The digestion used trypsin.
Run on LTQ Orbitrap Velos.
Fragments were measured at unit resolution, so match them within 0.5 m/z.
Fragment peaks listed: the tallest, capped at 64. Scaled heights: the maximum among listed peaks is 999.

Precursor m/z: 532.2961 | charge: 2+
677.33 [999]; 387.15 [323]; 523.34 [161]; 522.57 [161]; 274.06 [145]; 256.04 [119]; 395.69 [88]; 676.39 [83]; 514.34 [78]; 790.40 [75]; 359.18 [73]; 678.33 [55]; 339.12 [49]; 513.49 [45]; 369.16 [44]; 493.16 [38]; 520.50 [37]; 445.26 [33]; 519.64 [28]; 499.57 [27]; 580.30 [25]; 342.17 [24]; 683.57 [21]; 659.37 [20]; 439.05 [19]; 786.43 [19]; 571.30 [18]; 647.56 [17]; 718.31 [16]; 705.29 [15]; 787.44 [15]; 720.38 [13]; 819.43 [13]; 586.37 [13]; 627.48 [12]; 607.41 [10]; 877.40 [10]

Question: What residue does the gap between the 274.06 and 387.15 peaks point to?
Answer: The spacing of 113.09 matches leucine or isoleucine (L/I), whose residue mass is 113.08.

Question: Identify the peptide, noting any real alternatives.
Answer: SSVLPSPSAGR(+6.02)
Confidence: 99%

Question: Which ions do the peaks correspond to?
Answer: 256.04 -> b3-H2O; 274.06 -> b3; 339.12 -> y7++; 359.18 -> a4; 369.16 -> b4-H2O; 387.15 -> b4; 395.69 -> y8++; 445.26 -> y9++; 493.16 -> y5; 523.34 -> precursor-H2O++; 571.30 -> b6; 580.30 -> y6; 677.33 -> y7; 678.33 -> y7 isotope; 790.40 -> y8

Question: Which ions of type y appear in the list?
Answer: y5, y6, y7, y8 and y9.

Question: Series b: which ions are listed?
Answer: b3, b4 and b6.